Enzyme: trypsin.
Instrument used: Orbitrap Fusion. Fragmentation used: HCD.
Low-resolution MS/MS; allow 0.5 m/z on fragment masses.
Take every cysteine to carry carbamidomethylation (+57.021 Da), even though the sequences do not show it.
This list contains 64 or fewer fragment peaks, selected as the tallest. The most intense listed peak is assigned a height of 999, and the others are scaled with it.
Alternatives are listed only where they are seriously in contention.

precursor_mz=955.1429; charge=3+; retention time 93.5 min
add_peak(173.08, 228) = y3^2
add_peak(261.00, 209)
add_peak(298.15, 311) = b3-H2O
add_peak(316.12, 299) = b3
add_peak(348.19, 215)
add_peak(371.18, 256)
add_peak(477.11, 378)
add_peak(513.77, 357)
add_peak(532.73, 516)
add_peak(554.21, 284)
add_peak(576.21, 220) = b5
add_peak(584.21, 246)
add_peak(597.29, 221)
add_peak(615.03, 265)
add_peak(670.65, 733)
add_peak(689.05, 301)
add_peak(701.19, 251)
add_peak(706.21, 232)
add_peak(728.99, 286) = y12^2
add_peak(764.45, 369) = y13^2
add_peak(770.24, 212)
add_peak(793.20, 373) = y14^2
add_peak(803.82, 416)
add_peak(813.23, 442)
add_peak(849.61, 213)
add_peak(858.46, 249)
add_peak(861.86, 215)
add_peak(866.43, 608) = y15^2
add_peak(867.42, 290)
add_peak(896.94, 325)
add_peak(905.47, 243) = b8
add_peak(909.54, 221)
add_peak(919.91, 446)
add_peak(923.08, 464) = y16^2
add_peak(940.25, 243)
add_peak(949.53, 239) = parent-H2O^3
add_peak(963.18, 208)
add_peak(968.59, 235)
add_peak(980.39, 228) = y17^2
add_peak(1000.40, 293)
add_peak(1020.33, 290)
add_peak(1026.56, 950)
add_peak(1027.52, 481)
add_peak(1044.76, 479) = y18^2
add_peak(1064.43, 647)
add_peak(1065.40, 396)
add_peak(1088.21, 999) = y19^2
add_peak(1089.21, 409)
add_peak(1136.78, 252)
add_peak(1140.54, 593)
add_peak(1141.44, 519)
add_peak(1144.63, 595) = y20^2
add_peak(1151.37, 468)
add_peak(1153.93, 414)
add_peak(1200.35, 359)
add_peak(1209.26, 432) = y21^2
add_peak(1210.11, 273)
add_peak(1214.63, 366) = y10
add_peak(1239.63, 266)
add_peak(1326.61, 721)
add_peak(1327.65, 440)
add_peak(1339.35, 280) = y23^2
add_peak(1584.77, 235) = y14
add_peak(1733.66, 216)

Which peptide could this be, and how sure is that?
VSEMELSENLFGAEINEHVVYQVVK, 99%

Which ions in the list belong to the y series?
y3, y10, y12, y13, y14, y15, y16, y17, y18, y19, y20, y21 and y23.

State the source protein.
Large ribosomal subunit protein uL4 (rplD, D6GQ71), residues 14 to 38.

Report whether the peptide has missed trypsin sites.
There are none.

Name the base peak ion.
The peak at m/z 1088.21 comes from y19^2, that is, the last 19 residues (SENLFGAEINEHVVYQVVK), charge 2+.